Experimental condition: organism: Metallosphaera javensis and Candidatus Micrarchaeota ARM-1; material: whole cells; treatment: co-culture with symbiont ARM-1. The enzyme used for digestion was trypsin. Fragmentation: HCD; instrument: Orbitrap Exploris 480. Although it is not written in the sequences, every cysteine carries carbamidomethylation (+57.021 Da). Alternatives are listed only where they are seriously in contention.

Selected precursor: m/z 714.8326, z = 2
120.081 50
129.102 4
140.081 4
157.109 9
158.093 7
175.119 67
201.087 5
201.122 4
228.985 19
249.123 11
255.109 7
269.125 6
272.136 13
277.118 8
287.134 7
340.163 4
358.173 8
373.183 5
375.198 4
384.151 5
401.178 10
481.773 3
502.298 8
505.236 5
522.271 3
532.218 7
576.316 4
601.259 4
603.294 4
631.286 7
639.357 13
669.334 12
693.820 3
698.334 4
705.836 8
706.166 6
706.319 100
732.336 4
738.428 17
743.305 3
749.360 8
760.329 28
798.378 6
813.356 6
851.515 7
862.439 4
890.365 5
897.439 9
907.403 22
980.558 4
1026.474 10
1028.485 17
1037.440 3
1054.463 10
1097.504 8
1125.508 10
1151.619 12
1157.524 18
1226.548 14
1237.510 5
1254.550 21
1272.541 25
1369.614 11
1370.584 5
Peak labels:
mz,ion
175.119,y1
375.198,y3
522.271,y4
669.334,y5
798.378,y6
897.439,y7
1028.485,y8
1157.524,y9
1272.541,y10
272.136,b2
401.178,b3
532.218,b4
631.286,b5
760.329,b6
907.403,b7
1054.463,b8
1125.508,b9
1254.550,b10
157.109,y1-H2O
158.093,y1-NH3
287.134,y2-NH3
358.173,y3-NH3
505.236,y4-NH3
255.109,b2-NH3
384.151,b3-NH3
743.305,b6-NH3
890.365,b7-NH3
1037.440,b8-NH3
1237.510,b10-NH3
373.183,a3
603.294,a5
732.336,a6
1026.474,a8
1097.504,a9
1226.548,a10
705.836,precursor-H2O²⁺
706.319,precursor-NH3²⁺
201.087,int. AE
249.123,int. EF-CO
277.118,int. EF
120.081,F immonium
Call: RDEMVEFFAER 0.99
Theoretical neutral mass: 1427.6503 Da | Mass error: +0.2 ppm | Cleavages seen: 10 of 10 | Observed mass: 1427.651 Da